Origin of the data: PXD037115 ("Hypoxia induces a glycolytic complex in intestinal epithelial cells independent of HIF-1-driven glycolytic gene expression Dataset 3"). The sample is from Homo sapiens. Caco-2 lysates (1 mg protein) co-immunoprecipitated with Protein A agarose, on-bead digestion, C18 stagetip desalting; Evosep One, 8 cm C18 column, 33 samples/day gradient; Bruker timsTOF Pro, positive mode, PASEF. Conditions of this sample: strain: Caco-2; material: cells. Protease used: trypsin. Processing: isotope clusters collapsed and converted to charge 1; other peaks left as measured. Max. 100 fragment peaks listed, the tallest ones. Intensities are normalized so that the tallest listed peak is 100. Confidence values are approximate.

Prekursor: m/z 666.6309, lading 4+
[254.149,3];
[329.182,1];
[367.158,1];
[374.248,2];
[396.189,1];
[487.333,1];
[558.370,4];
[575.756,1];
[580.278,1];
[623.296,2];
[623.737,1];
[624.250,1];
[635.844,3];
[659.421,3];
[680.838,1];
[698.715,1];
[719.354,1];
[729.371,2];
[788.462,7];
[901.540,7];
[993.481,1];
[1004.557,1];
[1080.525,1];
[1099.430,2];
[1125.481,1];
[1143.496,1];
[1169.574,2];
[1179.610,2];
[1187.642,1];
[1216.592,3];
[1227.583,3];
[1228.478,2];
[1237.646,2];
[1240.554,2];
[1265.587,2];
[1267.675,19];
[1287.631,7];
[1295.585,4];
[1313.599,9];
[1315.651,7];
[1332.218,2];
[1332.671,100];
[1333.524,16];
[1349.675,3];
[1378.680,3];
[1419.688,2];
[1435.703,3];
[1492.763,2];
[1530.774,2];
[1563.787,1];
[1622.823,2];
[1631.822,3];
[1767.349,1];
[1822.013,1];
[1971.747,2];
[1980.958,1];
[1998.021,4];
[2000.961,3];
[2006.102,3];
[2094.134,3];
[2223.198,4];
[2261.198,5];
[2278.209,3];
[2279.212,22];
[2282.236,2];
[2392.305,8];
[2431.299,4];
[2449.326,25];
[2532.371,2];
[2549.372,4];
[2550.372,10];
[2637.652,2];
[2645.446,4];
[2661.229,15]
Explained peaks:
  374.248 y3 +AKR
  487.333 y4 +L
  558.370 y5 +A
  659.421 y6 +T
  788.462 y7 +E
  901.540 y8 +L
  1822.013 y16
  2094.134 y19 +SNA
  698.715 y19+++
  2279.212 y21 +GQ
  2392.305 y22 +L
  2449.326 y23 +G
  2550.372 y24 +T
  2261.198 y21-H2O
  1187.642 y22-H2O++
  2431.299 y23-H2O
  2532.371 y24-H2O
  254.149 b3-H2O
  1631.822 b16-H2O
  329.182 TGLG internal
Candidate sequences:
1. LTGLGQSNAALREHNSILETALAKR (very likely)
Modified residues: none
Theoretical neutral mass: 2662.4515 Da
Precursor error: +16.1 ppm
Explained intensity: 29%
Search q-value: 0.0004
Source protein: Golgin subfamily A member 3 (GOLGA3, Q08378)
Position in protein: 1121-1145
Species: Homo sapiens
Measured neutral mass: 2662.494 Da